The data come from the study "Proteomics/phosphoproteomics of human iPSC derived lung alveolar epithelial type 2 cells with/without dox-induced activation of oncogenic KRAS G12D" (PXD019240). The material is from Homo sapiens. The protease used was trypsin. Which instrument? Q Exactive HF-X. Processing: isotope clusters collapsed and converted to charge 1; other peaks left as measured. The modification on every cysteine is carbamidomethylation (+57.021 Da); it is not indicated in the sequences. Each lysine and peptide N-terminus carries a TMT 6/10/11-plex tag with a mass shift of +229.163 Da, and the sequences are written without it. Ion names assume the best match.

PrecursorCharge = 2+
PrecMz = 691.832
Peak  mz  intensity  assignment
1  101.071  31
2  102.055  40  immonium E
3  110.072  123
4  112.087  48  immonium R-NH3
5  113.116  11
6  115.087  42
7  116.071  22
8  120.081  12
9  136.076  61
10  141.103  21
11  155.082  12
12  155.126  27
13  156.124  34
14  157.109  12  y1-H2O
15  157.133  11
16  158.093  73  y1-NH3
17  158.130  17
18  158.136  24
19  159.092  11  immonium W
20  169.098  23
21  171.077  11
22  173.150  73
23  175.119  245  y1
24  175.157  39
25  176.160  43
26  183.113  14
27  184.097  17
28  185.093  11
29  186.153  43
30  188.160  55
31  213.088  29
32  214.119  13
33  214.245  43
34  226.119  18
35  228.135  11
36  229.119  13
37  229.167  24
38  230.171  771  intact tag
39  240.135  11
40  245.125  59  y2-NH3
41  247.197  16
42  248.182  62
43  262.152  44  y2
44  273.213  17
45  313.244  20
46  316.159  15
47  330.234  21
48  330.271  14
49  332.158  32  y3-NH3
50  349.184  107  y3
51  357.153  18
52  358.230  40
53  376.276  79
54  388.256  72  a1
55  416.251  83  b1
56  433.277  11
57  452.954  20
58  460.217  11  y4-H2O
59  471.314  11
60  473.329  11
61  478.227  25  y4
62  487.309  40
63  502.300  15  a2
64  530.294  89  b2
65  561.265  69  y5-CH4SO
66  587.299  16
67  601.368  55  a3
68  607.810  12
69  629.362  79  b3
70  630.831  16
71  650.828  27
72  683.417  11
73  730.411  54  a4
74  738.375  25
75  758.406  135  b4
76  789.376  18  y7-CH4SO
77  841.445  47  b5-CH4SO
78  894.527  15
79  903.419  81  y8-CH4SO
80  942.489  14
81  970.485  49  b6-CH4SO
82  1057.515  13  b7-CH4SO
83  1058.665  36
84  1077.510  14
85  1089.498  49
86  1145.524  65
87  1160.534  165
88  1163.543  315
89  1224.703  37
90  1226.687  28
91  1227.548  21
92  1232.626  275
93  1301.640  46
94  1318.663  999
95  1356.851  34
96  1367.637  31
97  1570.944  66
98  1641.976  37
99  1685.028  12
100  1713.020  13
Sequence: WNVEM(ox)ESSR 99%
PTMs: oxidation on M5; Molecular formula: C55[13C]4H92N15[15N]O20S; Protein match: Protein IWS1 homolog (IWS1, Q96ST2); Protein positions: 768-776; Precursor neutral mass: 1381.649 Da; Residues whose order the peaks leave open: none